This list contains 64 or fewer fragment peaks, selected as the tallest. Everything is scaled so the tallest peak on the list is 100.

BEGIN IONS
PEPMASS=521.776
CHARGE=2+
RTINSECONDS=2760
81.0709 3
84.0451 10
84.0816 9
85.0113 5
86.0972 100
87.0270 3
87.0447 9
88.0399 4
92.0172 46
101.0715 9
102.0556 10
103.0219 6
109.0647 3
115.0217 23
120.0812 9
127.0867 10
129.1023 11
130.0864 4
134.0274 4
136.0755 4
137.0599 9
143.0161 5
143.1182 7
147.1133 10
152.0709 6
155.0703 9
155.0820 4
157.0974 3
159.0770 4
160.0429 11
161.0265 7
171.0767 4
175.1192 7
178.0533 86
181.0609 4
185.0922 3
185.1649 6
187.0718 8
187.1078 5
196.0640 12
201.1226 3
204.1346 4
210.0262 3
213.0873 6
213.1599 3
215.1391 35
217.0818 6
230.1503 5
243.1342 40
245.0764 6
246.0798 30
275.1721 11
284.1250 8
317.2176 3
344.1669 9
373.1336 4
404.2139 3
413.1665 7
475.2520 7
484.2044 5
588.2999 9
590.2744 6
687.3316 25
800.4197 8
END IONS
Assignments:
  84.05 immonium E-H2O
  84.08 immonium K-NH3
  86.10 immonium L/I
  88.04 immonium D
  102.06 immonium E
  129.10 y1-H2O
  130.09 y1-NH3
  147.11 y1
  187.11 y2-NH3
  204.13 y2
  215.14 a2
  243.13 b2
  275.17 y3
  284.13 int(PDA)
  344.17 y7²⁺
  404.21 y4
  413.17 int(PDAE)
  475.25 y5
  484.20 int(PDAEA)
  590.27 y6
  687.33 y7
  800.42 y8
Interpretation: IELPDAEAGK
Reliability: almost certain, 99%
Other contenders: -
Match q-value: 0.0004
Taxon: Mycolicibacterium smegmatis
Neutral mass: 1041.537 Da
Residues the ladder does not order: I1-E2

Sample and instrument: Species sampled: Mycolicibacterium smegmatis MC2 155. Experimental condition: strain: MC2155; treatment: anti-FLAG co-immunoprecipitation. Proteins were digested with trypsin. Instrument: Q Exactive.